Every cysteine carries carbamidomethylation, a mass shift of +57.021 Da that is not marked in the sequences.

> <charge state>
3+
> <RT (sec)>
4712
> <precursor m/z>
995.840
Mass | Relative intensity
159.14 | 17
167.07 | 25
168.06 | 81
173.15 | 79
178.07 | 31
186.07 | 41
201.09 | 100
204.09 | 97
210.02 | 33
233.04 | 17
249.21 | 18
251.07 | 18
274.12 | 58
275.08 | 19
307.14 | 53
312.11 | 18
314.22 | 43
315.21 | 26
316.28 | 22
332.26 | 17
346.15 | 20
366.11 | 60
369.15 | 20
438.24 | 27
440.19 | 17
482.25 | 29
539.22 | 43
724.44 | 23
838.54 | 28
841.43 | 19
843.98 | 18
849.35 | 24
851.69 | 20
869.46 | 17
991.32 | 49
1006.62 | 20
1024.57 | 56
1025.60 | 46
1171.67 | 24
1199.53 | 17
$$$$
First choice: SLIYSVKPDKVNNLDQFGESIVTMCK
Chance of being right: 90%
PTMs: only the fixed ones | Elemental formula: C131H213N33O42S2 | Theoretical neutral mass: 2984.4987 Da | Backbone bonds with an ion: 10 of 25 | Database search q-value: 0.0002 | Observed mass: 2984.498 Da | Order not shown by the fragments: S1-L2, Y4-V6, K7-D15, G18-E19, S20-V22, C25-K26
Peak annotations: 173.15: a2 | 201.09: b2 | 307.14: y2 | 314.22: b3 | 332.26: b6++ | 438.24: y3 | 539.22: y4 | 838.54: y7 | 843.98: b15++ | 869.46: y15-H2O++ | 1006.62: y9-H2O | 1024.57: y9 | 1025.60: y9 isotope | 1171.67: y10

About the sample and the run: Digestion protease: trypsin. Fragmentation was carried out by HCD. MS2 resolution: low (0.5 m/z tolerance).